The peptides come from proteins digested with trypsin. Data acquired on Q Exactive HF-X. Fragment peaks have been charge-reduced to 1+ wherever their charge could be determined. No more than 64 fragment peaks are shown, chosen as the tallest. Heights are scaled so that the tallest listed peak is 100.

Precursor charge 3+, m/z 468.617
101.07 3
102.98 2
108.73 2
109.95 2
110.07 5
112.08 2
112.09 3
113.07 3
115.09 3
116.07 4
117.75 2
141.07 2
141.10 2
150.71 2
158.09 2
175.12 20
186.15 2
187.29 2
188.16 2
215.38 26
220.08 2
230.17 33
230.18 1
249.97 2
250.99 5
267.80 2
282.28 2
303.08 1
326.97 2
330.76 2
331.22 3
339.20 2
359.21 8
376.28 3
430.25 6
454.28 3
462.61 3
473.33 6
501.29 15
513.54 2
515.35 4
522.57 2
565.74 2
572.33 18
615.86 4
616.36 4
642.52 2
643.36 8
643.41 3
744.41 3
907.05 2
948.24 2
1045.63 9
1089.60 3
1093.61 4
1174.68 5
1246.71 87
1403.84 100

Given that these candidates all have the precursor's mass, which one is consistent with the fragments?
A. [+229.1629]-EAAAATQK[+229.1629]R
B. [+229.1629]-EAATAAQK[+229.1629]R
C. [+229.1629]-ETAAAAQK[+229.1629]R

Answer: A

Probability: 0.99
Marked peaks: y1 at 175.12, y8 at 1045.63, b1 at 359.21, b2 at 430.25, b3 at 501.29, b4 at 572.33, b5 at 643.36, b6 at 744.41, y1-17 at 158.09, y2-17 at 515.35, y3-17 at 643.41, a1 at 331.22, p-18^3 at 462.61, p at 1403.84, imm(Q) at 101.07, imm(R-17) at 112.09, tag ion at 230.17